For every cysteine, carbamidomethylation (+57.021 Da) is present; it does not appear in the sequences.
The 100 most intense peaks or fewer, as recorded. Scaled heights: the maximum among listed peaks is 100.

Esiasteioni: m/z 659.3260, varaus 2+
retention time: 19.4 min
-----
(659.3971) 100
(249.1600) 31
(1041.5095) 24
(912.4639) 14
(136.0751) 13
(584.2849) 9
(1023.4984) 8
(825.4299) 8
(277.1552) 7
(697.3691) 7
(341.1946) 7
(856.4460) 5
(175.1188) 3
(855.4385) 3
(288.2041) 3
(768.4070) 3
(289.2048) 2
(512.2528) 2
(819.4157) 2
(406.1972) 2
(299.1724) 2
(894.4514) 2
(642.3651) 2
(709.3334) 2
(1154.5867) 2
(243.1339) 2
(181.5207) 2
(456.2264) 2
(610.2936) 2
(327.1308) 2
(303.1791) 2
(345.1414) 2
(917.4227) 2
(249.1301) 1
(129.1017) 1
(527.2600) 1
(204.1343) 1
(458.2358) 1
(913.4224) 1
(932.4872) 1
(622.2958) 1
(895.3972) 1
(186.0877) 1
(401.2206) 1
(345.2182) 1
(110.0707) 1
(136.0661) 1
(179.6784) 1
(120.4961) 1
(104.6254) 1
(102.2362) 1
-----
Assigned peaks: 204.1343 (y2) | 341.1946 (y3) | 456.2264 (y4) | 527.2600 (y5) | 584.2849 (y6) | 697.3691 (y7) | 768.4070 (y8) | 825.4299 (y9) | 912.4639 (y10) | 1041.5095 (y11) | 1154.5867 (y12) | 277.1552 (b2) | 406.1972 (b3) | 129.1017 (y1-H2O) | 894.4514 (y10-H2O) | 1023.4984 (y11-H2O) | 512.2528 (y11-H2O²⁺) | 249.1600 (a2) | 243.1339 (int(IE)) | 299.1724 (int(GALG)) | 345.1414 (int(ESGA)) | 110.0707 (imm. H) | 136.0751 (imm. Y)
Leading candidate: YIESGALGADHGK, probability 0.99
Modifications: none
Precursor error: +1.0 ppm
Bonds covered: 11 of 12
Protein match: H(+)-exporting diphosphatase (TGME49_248670, A0A125YR49)
Position in protein: 743-755
Protein's organism: Toxoplasma gondii
Measured neutral mass: 1316.637 Da

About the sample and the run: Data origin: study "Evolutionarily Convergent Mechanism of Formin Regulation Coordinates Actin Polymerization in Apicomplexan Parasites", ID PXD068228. Sampled organism(s): Toxoplasma gondii ME49. The sample: strain: ME49; extract: in-gel tryptic digest. The peptides result from digestion with trypsin. Instrument = Orbitrap Eclipse.